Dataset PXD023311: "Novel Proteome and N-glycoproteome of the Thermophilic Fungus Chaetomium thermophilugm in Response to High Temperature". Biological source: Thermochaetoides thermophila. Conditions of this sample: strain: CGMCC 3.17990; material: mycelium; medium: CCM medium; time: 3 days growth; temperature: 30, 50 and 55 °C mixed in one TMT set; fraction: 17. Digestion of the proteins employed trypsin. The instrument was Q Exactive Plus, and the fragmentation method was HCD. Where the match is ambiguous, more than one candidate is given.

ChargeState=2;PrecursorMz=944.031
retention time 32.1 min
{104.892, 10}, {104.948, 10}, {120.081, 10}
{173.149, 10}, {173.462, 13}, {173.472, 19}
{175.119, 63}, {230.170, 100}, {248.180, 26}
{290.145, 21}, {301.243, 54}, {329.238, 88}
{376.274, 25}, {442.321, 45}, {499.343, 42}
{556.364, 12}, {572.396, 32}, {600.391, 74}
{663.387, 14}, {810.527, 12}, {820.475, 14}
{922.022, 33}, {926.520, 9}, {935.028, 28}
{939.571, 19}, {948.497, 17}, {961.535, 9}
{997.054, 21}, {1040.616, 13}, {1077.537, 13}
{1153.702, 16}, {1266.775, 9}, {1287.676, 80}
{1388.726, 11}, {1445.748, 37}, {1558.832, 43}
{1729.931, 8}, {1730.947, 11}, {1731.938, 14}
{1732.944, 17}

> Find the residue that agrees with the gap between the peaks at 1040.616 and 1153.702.
The spacing of 113.086 matches leucine or isoleucine (L/I), whose residue mass is 113.084.

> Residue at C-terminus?
R, that is, arginine.

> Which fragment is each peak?
175.119 (y_1 +R), 290.145 (y_2 +D), 948.497 (y_8), 1077.537 (y_9 +E), 1287.676 (y_11 +PI), 1388.726 (y_12 +T), 1445.748 (y_13 +G), 1558.832 (y_14 +L), 329.238 (b_1 +[TMT6plex]-V), 442.321 (b_2 +L), 499.343 (b_3 +G), 600.391 (b_4 +T), 810.527 (b_6 +PI), 939.571 (b_7 +E), 1040.616 (b_8 +T), 1153.702 (b_9 +I), 1266.775 (b_10 +I), 301.243 (a_1), 572.396 (a_4), 935.028 (parent-H2O++), 230.170 (cleaved tag)

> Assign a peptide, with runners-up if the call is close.
[TMT6plex]-VLGTPIETIITTEDR
Match probability: 99%
Other possibilities: n/a

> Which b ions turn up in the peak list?
b1, b2, b3, b4, b6, b7, b8, b9 and b10.

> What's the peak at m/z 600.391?
The ion b_4 gives the peak at m/z 600.391; it corresponds to the first 4 residues (VLGT), charge 1+.

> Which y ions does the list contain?
y1, y2, y8, y9, y11, y12, y13 and y14.